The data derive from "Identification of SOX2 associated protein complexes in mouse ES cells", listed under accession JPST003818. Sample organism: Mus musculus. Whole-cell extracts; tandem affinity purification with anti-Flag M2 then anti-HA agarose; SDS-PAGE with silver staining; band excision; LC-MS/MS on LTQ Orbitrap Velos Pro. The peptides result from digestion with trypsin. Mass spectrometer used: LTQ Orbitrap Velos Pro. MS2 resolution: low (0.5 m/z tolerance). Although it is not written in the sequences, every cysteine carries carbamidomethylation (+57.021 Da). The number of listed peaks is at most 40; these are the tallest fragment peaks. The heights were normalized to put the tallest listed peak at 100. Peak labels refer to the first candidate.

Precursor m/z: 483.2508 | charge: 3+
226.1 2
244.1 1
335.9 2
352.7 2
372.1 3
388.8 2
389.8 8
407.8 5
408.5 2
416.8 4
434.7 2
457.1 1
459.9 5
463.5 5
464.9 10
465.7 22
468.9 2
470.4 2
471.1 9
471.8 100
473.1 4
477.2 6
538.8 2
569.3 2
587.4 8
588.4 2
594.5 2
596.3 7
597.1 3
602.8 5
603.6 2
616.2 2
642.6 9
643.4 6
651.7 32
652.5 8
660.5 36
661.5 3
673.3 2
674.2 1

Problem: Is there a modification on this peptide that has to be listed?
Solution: No modifications to list.

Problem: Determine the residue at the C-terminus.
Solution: Lysine (K).

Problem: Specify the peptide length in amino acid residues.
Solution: Residues: 13.

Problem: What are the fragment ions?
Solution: 416.8: y(8)++; 596.3: y(11)++ +DDE; 660.5: y(12)++ +Q; 616.2: b(5); 602.8: b(11)++; 651.7: b(12)++ +P; 226.1: y(2)-H2O; 465.7: b(9)-H2O++; 642.6: b(12)-H2O++ or b(12)-NH3++

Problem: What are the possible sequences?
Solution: KQDDEGSTSKKPK 0.99

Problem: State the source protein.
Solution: X-ray repair cross-complementing protein 6 (Xrcc6, P23475), residues 542 to 554.

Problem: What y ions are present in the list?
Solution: y8, y11 and y12.

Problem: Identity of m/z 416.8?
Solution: The identity of the m/z 416.8 peak is y(8)++: the last 8 residues (GSTSKKPK), charge 2+.

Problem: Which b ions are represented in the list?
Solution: b5, b11 and b12.